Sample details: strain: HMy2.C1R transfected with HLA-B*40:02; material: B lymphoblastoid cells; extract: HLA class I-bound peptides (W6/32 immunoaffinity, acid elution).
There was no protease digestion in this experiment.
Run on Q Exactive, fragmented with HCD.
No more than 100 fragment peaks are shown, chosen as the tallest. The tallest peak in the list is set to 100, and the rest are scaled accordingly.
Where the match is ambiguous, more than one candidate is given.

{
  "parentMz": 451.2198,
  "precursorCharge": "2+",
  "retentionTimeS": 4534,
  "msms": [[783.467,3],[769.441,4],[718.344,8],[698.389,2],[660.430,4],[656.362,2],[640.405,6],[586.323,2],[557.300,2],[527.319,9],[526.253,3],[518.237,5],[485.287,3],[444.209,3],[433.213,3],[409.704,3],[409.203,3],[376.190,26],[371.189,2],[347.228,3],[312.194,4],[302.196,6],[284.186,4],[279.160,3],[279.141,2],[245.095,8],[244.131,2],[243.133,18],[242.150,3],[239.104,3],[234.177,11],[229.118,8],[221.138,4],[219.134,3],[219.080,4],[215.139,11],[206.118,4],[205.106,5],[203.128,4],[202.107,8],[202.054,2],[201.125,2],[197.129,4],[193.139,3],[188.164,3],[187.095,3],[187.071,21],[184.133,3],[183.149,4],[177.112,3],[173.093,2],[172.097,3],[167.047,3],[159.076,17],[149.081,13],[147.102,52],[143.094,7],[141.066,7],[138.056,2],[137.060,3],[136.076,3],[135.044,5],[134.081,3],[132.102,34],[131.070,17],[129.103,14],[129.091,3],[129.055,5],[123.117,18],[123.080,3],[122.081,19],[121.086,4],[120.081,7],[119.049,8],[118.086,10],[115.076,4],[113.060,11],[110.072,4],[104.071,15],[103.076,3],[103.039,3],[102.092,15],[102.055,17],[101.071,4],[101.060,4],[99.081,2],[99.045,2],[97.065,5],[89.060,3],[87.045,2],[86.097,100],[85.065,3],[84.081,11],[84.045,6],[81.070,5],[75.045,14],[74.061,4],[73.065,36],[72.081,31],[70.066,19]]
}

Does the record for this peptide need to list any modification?
Yes. Mods: oxidation on M7.

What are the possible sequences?
#1 GEEPLPM[Oxidation]L: 90%

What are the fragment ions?
132.102: y1, 279.141: y2, 376.190: y3, 586.323: y5, 187.071: b2, 526.253: b5, 215.139: y2-CH4SO, 312.194: y3-CH4SO, 159.076: a2, 70.066: P immonium, 84.045: E-H2O immonium, 86.097: L/I immonium, 102.055: E immonium

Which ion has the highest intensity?
m/z 86.097 represents L/I immonium, namely the immonium ion of leucine or isoleucine.

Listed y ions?
y1, y2, y3 and y5.